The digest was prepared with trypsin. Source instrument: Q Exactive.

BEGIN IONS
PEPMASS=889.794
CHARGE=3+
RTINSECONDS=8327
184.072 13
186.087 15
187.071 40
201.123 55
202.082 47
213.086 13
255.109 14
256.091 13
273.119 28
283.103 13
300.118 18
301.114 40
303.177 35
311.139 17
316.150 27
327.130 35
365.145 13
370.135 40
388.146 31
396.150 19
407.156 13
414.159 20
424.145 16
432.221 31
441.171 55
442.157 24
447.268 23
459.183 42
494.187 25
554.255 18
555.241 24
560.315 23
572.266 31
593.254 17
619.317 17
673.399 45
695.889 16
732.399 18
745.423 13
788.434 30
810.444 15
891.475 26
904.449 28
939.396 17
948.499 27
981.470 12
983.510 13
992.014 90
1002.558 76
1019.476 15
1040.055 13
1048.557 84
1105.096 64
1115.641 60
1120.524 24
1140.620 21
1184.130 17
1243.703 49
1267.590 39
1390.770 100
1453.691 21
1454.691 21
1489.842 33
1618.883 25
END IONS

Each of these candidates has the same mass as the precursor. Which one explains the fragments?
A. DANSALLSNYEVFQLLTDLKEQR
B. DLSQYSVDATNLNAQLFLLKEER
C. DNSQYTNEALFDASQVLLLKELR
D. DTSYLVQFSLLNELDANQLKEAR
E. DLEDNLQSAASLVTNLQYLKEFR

A fits best. Ion types: b and y; matched: 25 for A, 1 for B, 0 for C, 0 for D and 0 for E.

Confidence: 0.99
Annotated peaks:
- 184.072: internal NS-H2O
- 186.087: internal AN
- 187.071: b_2
- 201.123: internal LS
- 202.082: internal NS
- 273.119: a_3
- 283.103: b_3-H2O
- 301.114: b_3
- 303.177: y_2
- 365.145: internal SNY
- 370.135: b_4-H2O
- 388.146: b_4
- 407.156: internal NYE
- 432.221: y_3
- 441.171: b_5-H2O
- 442.157: b_5-NH3
- 459.183: b_5
- 494.187: internal SNYE
- 554.255: b_6-H2O
- 555.241: b_6-NH3
- 560.315: y_4
- 572.266: b_6
- 673.399: y_5
- 695.889: y_11^2
- 745.423: y_12^2
- 788.434: y_6
- 891.475: y_14^2
- 948.499: y_15^2
- 992.014: y_16^2
- 1002.558: y_8
- 1048.557: y_17^2
- 1105.096: y_18^2
- 1115.641: y_9
- 1140.620: y_19^2
- 1184.130: y_20^2
- 1243.703: y_10
- 1390.770: y_11
- 1489.842: y_12
- 1618.883: y_13